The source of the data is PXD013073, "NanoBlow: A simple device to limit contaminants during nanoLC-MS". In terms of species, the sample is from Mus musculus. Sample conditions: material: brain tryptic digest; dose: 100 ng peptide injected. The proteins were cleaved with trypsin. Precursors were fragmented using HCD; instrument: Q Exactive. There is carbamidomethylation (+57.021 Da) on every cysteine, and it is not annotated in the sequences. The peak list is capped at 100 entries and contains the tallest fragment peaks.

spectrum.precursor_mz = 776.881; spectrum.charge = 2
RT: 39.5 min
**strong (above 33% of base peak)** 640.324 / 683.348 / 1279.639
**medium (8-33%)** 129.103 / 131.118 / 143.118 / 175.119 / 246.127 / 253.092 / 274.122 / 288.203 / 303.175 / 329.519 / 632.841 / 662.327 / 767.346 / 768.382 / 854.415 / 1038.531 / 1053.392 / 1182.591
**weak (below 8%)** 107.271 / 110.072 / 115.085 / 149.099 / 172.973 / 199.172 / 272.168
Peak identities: 175.119 -> y1, 303.175 -> y2, 683.348 -> y6, 854.415 -> y8, 1038.531 -> y10, 1182.591 -> y12, 1279.639 -> y13, 640.324 -> y13(2+), 274.122 -> b2, 246.127 -> a2
Call: LCPGSALGNPGPEQR [firm]
Molecular formula: C64H105N21O22S
Theoretical neutral mass: 1551.7464 Da
Intensity explained: 61%
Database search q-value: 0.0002
Precursor neutral mass: 1551.747 Da
Stretches of unproven order: L1-C2, G4-S5, A6-L7, G8-N9, P10-E13